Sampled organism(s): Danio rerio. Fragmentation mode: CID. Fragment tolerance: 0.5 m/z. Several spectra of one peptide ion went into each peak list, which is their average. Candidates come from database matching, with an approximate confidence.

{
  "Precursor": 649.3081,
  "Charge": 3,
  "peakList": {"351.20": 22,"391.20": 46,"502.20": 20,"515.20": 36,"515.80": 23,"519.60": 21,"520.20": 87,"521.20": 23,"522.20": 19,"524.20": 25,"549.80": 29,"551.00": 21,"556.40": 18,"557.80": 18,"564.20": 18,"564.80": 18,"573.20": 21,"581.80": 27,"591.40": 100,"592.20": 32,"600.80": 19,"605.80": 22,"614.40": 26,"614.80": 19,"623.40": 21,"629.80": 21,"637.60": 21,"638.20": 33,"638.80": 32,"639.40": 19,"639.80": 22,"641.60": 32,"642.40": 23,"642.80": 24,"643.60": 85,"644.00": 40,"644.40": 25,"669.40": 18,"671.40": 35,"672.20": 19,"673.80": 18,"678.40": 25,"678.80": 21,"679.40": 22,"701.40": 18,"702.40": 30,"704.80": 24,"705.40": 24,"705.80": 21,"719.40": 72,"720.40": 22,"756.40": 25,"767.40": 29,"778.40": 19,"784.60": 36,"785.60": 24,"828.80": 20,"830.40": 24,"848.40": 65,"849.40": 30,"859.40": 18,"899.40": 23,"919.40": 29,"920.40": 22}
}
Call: LDKENALDQAEQAETDR
Probability: 99%
Modifications: none
Calculated mass: 1944.9025 Da
Share of listed intensity explained: 53%
Peak identities:
- y5, 591.40
- y4, 520.20
- parent-H2O^3, 643.60
- y6, 719.40
- y7, 848.40
- y3, 391.20
- b7, 784.60
- b6, 671.40
- y11^2, 638.20
- y7 iso1, 849.40
- b10^2, 549.80
- b7-NH3, 767.40
- y8, 919.40
- y10^2, 581.80
- b11^2, 614.40
- y9^2, 524.20
- b12^2, 678.40
- b7 iso1, 785.60
- y7-H2O, 830.40
- y4 iso1, 521.20
- b8, 899.40
- y6 iso1, 720.40
- b14^2, 778.40
- y6-H2O, 701.40
- y12^2, 673.80
- y15^2, 859.40